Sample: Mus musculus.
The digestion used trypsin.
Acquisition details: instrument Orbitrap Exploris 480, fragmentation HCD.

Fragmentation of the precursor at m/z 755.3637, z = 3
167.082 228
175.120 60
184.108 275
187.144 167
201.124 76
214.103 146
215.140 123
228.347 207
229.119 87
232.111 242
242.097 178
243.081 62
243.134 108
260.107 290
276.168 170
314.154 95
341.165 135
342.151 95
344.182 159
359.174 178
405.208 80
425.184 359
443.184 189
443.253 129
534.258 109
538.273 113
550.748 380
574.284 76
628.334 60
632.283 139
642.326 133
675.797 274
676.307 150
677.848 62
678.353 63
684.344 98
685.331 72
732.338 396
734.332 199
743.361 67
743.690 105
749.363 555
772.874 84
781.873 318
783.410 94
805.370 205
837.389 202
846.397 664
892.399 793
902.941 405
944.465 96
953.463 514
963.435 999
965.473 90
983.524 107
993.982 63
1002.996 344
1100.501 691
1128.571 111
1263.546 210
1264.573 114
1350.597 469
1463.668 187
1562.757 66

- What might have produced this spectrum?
  QMVTLEVLSYHASAAEEETR, near certain

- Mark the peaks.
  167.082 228 ?
175.120 60 y1
184.108 275 ?
187.144 167 TL-CO internal
201.124 76 VT internal
214.103 146 ?
215.140 123 TL internal
228.347 207 ?
229.119 87 EV internal
232.111 242 a2
242.097 178 b2-H2O
243.081 62 b2-NH3
243.134 108 LE internal
260.107 290 b2
276.168 170 y2
314.154 95 ?
341.165 135 b3-H2O
342.151 95 b3-NH3
344.182 159 TLE internal
359.174 178 b3
405.208 80 y3
425.184 359 ?
443.184 189 ?
443.253 129 VTLE internal
534.258 109 y4
538.273 113 ?
550.748 380 y10++
574.284 76 ?
628.334 60 ?
632.283 139 y11++
642.326 133 b11-H2O++
675.797 274 y12++
676.307 150 ?
677.848 62 b12-H2O++
678.353 63 b12-H2O++ isotope
684.344 98 b6-H2O
685.331 72 b6-NH3
732.338 396 y13++
734.332 199 y6
743.361 67 ?
743.690 105 ?
749.363 555 precursor-H2O+++
772.874 84 y14-H2O++
781.873 318 y14++
783.410 94 b7-H2O
805.370 205 y7
837.389 202 y15-H2O++
846.397 664 y15++
892.399 793 y8
902.941 405 y16++
944.465 96 y17-H2O++
953.463 514 y17++
963.435 999 y9
965.473 90 ?
983.524 107 b9-H2O
993.982 63 y18-H2O++
1002.996 344 y18++
1100.501 691 y10
1128.571 111 ?
1263.546 210 y11
1264.573 114 ?
1350.597 469 y12
1463.668 187 y13
1562.757 66 y14

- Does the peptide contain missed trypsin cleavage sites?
  None present.

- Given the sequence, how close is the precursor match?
  Expected m/z 755.3670; deviation -4.3 ppm.